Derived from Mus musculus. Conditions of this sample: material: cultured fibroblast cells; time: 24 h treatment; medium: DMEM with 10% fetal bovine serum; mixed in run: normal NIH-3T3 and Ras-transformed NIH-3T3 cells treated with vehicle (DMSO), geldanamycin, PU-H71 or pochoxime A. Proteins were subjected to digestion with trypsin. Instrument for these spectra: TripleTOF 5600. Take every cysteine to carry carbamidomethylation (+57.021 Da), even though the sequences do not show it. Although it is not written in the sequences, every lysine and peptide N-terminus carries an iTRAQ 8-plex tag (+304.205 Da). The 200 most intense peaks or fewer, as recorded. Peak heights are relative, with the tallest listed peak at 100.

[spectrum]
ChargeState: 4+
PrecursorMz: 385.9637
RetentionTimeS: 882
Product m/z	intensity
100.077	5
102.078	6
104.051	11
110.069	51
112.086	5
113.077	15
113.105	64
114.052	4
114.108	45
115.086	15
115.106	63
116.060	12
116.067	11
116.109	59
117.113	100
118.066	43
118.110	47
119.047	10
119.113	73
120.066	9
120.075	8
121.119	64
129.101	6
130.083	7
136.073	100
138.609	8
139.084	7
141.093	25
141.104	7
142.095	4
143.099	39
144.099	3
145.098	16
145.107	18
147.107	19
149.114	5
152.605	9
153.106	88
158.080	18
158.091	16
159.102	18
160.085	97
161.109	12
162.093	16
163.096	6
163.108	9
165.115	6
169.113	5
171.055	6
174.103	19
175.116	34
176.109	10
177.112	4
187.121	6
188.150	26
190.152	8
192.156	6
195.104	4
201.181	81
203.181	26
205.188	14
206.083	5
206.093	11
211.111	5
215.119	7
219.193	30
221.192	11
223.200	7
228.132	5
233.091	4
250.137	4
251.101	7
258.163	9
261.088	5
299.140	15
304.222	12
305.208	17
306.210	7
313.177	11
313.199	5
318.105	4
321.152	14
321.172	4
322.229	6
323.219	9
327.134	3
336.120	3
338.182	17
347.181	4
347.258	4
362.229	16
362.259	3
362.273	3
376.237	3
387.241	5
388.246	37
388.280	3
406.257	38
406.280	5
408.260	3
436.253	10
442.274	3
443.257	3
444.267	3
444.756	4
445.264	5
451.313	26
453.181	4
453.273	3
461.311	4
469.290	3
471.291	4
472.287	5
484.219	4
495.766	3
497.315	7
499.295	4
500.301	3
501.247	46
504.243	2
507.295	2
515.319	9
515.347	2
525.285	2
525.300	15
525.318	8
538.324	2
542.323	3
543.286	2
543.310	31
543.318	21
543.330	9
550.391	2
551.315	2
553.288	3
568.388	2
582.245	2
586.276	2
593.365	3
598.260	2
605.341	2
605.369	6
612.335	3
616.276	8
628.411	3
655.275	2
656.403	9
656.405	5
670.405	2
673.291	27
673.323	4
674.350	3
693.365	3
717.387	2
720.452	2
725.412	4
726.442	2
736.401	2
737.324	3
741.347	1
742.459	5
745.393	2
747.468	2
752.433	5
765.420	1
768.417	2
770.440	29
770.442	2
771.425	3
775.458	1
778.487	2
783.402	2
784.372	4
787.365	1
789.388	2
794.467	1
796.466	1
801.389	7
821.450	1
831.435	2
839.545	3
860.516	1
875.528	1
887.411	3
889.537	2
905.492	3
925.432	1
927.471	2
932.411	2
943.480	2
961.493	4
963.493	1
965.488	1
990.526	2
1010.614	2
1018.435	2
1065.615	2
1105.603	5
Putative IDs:
1) MKGDYYR, 99%
Modified residues: only the fixed ones
Monoisotopic mass: 1539.8329 Da
Explained intensity: 35%
Backbone bonds with an ion: 6 of 6
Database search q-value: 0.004
Neutral mass: 1539.826 Da
Marked peaks: 104.051 imm(M) | 112.086 imm(R-NH3) | 113.105 tag reporter | 114.108 tag reporter | 115.106 tag reporter | 116.109 tag reporter | 117.113 tag reporter | 118.110 tag reporter | 119.113 tag reporter | 121.119 tag reporter | 136.073 imm(Y) | 158.091 y1-NH3 | 175.116 y1 | 321.152 y2-NH3 | 338.182 y2 | 408.260 a1 | 436.253 b1 | 484.219 y3-NH3 | 501.247 y3 | 598.260 y4-H2O | 616.276 y4 | 655.275 y5-H2O | 673.291 y5 | 1105.603 y6